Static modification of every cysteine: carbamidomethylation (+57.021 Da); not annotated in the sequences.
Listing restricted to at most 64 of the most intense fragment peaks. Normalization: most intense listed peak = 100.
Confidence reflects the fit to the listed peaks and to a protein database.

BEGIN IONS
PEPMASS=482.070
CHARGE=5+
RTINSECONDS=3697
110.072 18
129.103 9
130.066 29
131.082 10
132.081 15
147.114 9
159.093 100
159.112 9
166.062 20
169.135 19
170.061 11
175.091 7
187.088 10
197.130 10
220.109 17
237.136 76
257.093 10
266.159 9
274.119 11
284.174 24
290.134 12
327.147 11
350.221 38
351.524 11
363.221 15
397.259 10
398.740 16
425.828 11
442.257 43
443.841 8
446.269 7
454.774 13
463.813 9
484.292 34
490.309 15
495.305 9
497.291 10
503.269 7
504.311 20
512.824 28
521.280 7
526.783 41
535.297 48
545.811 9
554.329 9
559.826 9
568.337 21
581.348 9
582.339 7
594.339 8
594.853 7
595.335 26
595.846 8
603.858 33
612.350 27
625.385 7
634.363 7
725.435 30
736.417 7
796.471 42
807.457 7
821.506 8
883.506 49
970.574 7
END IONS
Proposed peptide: VHIFKPVSVQAMWSALQSLHK
Confidence: confident, 99%
Modified residues: none
Elemental formula: C112H176N30O27S
Monoisotopic mass: 2405.3042 Da
From protein: Protein phosphatase Slingshot homolog 2 (SSH2, Q76I76)
Protein positions: 166-186
Order not shown by the fragments: V1-H2, P6-V7
Ion assignments: imm(H) at 110.072, y1-H2O at 129.103, y1 at 147.114, imm(W) at 159.093, int. PV-CO at 169.135, int. PV at 197.130, b2 at 237.136, int. WS at 274.119, y2 at 284.174, b3 at 350.221, y6²⁺ at 363.221, y3 at 397.259, y7²⁺ at 398.740, y8²⁺ at 442.257, b8²⁺ at 454.774, y4 at 484.292, b9-H2O²⁺ at 495.305, b4 at 497.291, b9²⁺ at 504.311, y9-NH3²⁺ at 526.783, y9²⁺ at 535.297, b10-NH3²⁺ at 559.826, b10²⁺ at 568.337, y5-H2O at 594.339, b11-H2O²⁺ at 594.853, b11²⁺ at 603.858, y5 at 612.350, b5 at 625.385, y6 at 725.435, y7 at 796.471, b7 at 821.506, y8 at 883.506

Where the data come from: Source organism: Homo sapiens. Protein digestion was performed with trypsin. MS2 fragmentation method: HCD.